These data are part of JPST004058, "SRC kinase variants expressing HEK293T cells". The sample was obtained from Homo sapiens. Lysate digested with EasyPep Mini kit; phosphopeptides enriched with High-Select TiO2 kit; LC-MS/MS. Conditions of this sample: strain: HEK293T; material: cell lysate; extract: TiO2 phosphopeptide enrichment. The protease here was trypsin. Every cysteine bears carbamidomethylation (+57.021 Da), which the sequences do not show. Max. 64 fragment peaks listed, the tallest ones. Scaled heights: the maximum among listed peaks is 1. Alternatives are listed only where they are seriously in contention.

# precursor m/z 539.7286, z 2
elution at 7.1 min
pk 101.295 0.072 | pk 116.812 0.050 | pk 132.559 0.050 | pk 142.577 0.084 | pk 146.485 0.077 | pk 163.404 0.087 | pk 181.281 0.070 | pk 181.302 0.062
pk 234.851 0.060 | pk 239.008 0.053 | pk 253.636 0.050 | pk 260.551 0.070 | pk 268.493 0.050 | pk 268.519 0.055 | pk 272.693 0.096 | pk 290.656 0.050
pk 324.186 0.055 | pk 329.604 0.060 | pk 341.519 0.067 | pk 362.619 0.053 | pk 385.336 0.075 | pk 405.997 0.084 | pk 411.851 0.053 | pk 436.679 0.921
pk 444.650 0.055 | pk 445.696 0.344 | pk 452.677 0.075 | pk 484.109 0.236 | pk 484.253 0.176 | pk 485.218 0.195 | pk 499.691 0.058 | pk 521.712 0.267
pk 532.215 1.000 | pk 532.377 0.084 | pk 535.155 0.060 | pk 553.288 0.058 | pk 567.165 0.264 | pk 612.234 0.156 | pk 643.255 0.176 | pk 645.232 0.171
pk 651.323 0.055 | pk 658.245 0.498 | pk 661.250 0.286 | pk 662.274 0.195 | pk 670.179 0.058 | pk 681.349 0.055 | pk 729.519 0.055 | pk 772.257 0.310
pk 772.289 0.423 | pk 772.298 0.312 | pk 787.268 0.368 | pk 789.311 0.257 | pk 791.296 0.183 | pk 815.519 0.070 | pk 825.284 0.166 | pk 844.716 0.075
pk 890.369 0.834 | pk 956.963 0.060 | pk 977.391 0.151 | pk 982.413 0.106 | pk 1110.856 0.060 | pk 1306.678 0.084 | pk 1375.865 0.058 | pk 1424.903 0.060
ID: TSTQEY(+79.97)AAK - 99%
Modified residues: phosphorylation on Y6
Molecular formula: C42H68N11O20P
Error: +4.3 ppm
Bond coverage: 5 of 8
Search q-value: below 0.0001
Source protein: Calcium/calmodulin-dependent protein kinase type II subunit gamma (CAMK2G, Q13555)
Precursor neutral mass: 1077.443 Da
Peak assignments: 532.215 -> y4, 436.679 -> y7-H2O++, 890.369 -> y7, 772.289 -> y6-NH3, 772.257 -> b6-H2O, 661.250 -> y5, 789.311 -> y6, 643.255 -> y5-H2O, 977.391 -> y8